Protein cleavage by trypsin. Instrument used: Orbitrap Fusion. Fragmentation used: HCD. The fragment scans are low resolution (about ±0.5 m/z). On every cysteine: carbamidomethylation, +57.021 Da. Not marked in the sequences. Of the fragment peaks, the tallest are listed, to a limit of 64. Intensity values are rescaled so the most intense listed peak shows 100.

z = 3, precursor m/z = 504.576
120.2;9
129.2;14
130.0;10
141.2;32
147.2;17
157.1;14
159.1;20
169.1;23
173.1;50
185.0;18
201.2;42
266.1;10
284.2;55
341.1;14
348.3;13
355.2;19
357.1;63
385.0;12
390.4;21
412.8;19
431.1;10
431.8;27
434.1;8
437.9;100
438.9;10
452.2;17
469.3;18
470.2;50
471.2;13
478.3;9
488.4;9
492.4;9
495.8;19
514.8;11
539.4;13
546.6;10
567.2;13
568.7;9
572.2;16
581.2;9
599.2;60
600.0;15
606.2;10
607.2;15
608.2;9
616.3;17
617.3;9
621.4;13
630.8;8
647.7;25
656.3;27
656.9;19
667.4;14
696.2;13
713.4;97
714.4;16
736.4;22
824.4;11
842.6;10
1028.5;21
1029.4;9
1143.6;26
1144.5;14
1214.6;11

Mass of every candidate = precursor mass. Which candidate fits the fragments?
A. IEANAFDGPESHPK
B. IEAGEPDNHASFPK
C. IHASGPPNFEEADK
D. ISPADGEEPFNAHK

D, that is, ISPADGEEPFNAHK.

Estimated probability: 0.99
Peaks accounted for:
120.2  imm. F
129.2  y1-H2O
147.2  y1
173.1  a2
201.2  b2
284.2  y2
355.2  y3
357.1  y6++
412.8  y7-H2O++
437.9  y12+++
452.2  y4-NH3
469.3  y4
514.8  y9++
572.2  y10++
616.3  y5
617.3  y5 isotope
656.3  y12++
713.4  y6
714.4  y6 isotope
824.4  y7-H2O
1028.5  y9
1029.4  y9 isotope
1143.6  y10
1144.5  y10 isotope
1214.6  y11